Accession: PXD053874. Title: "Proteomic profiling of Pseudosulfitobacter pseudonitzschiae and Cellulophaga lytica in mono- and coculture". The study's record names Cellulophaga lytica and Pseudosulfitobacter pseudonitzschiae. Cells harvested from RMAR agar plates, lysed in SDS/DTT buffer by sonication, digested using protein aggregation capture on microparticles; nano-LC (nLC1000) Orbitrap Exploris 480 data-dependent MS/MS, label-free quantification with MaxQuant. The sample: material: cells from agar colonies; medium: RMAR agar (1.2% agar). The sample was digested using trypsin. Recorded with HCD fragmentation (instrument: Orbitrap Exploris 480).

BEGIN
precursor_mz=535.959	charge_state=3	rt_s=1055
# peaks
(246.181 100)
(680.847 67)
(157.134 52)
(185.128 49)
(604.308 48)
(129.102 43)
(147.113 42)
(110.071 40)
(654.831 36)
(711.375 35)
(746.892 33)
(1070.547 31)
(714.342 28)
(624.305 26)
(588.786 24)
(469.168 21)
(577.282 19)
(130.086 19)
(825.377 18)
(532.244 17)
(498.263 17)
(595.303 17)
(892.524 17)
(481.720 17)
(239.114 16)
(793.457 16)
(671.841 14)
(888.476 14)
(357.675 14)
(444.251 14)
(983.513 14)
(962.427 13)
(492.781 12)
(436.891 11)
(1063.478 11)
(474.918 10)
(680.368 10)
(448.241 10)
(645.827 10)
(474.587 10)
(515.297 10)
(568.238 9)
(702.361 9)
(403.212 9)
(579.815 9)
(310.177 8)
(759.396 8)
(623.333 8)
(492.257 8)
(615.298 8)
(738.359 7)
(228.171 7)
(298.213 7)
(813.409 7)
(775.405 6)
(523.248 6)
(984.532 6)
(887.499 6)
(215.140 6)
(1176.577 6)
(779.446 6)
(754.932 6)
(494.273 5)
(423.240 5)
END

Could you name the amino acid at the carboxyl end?
Lysine (K).

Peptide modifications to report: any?
No reportable modification.

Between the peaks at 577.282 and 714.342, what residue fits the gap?
Gap: 137.060 | Match: histidine (H) | Residue mass: 137.059

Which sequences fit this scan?
1. LALTHSGLVHESDVK, 99%

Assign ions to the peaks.
imm(H) at 110.071 | y1-H2O at 129.102 | y1-NH3 at 130.086 | y1 at 147.113 | a2 at 157.134 | b2 at 185.128 | int. LT at 215.140 | y2-H2O at 228.171 | int. TH at 239.114 | y2 at 246.181 | b3 at 298.213 | y6^2+ at 357.675 | y12^3+ at 436.891 | y4 at 448.241 | int. HESD at 469.168 | y13^3+ at 474.587 | y13^3+ isotope at 474.918 | y9^2+ at 492.257 | y14^3+ at 498.263 | b10^2+ at 515.297 | y5 at 577.282 | b11^2+ at 579.815 | y11-H2O^2+ at 595.303 | y11^2+ at 604.308 | b12^2+ at 623.333 | y12-H2O^2+ at 645.827 | y12^2+ at 654.831 | b13-H2O^2+ at 671.841 | b7 at 680.368 | b13^2+ at 680.847 | y13-H2O^2+ at 702.361 | y13^2+ at 711.375 | y6 at 714.342 | y14^2+ at 746.892 | b8 at 793.457 | y7 at 813.409 | b9 at 892.524 | y9 at 983.513 | y10 at 1070.547